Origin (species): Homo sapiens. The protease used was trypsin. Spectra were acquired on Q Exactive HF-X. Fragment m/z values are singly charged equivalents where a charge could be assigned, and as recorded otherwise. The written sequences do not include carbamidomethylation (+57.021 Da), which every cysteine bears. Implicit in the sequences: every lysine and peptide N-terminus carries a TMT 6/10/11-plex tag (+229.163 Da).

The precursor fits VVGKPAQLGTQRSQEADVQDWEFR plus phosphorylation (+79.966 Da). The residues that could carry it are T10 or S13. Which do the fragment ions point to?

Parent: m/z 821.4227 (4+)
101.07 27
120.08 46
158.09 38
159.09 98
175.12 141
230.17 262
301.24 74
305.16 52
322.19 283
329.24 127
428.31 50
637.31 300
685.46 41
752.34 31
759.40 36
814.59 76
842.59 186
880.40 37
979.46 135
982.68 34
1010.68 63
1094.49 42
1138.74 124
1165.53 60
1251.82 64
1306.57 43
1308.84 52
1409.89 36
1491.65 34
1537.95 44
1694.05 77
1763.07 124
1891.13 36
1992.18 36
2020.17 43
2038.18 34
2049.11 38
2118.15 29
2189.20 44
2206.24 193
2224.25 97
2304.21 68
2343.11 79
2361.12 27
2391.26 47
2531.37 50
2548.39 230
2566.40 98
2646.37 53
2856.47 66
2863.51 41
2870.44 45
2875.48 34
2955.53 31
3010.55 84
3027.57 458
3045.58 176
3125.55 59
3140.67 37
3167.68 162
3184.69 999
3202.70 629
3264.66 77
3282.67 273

Judged by b10 at 1409.89, b11 at 1537.95 and b12 at 1694.05, the fit is to S13 and not to T10. The modified residue is S13: VVGKPAQLGTQRS[Phospho]QEADVQDWEFR.

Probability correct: 99%
Identified fragments:
Q immonium: 101.07
F immonium: 120.08
y1-NH3: 158.09
W immonium: 159.09
y1: 175.12
intact tag: 230.17
a1: 301.24
y2-NH3: 305.16
y2: 322.19
b1: 329.24
b2: 428.31
y4: 637.31
y5: 752.34
a4: 814.59
b4: 842.59
y6: 880.40
y7: 979.46
a6: 982.68
b6: 1010.68
y8: 1094.49
b7: 1138.74
y9: 1165.53
b8: 1251.82
b9: 1308.84
b10: 1409.89
y12-H3PO4: 1491.65
b11: 1537.95
b12: 1694.05
b13-H3PO4: 1763.07
b14-H3PO4: 1891.13
b15-H3PO4: 2020.17
b15: 2118.15
b16: 2189.20
b17-H3PO4: 2206.24
b17: 2304.21
y20-H3PO4: 2343.11
b20-H3PO4: 2548.39
b20: 2646.37
y23-H3PO4: 2856.47
b22-H3PO4: 2863.51
precursor: 3282.67